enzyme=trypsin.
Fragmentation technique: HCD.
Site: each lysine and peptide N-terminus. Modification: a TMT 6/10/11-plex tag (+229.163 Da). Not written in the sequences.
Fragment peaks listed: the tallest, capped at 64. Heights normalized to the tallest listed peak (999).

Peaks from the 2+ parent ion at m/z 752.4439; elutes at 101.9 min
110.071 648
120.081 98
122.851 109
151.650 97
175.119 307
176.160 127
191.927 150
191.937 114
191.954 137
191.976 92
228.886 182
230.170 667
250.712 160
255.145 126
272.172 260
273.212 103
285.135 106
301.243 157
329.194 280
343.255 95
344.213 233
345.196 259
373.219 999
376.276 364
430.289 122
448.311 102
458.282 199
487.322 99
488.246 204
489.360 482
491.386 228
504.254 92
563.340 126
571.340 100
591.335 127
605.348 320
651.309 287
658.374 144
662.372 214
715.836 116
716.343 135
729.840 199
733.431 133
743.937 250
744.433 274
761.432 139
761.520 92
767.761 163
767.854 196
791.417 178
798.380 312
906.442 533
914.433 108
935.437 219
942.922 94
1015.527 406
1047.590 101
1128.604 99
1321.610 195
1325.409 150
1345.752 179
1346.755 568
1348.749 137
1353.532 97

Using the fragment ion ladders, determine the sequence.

The neutral mass of the precursor (m/z 752.4439, 2+) is 1502.873 Da.

y ladder from the C-terminus, baseline water + proton = 19.018:
y1 376.276: +357.258 = K(+229.16)
y2 489.360: +113.084 = L/I
y4 733.431: +244.071 = tentatively D + E, or M(+15.99) + P, order unknown
y(n) 1047.590: +314.159 = a stretch of undetermined residues
The last y ion falls 456.29 short of MH+, which corresponds to tentatively A + R, or L/I + N, or Q + V, after taking off the terminal +229.16, order unknown

Take a proton (1.007) as the start and read the b series from the N-terminus:
b1 344.213: +343.206 = N with the terminal +229.16
b3 571.340: +227.127 = tentatively A + R, or L/I + N, or Q + V, order unknown
b4 658.374: +87.034 = S
b(n) 1015.527: +357.153 = a stretch of undetermined residues
b(n) 1128.604: +113.077 = L/I
From: last b ion; to: whole peptide (MH+ - H2O); difference: 357.27 = K(+229.16)

b 344.213 plus y 1047.590 differs from the neutral mass plus two protons by 113.08 = L/I
b 571.340 plus y 1047.590 differs from the neutral mass plus two protons by 114.04 = N
b 658.374 plus y 733.431 differs from the neutral mass plus two protons by 113.08 = L/I

So far the sequence reads NLNSL{244.071}LK, with masses in place of the unread parts. Mass does not tell L from I, so L stands for either.

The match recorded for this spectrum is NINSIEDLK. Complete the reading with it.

244.071 = ED (calculated 244.070)
The whole peptide comes to 1502.871 Da, against 1502.873 measured.

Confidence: 0.99
Identified fragments:
  230.170 intact tag
  344.213 b1
  376.276 y1
  489.360 y2
  571.340 b3
  658.374 b4
  733.431 y4
  743.937 precursor-NH3 2+
  744.433 precursor-NH3 2+ iso1
  1015.527 b7
  1047.590 y7
  1128.604 b8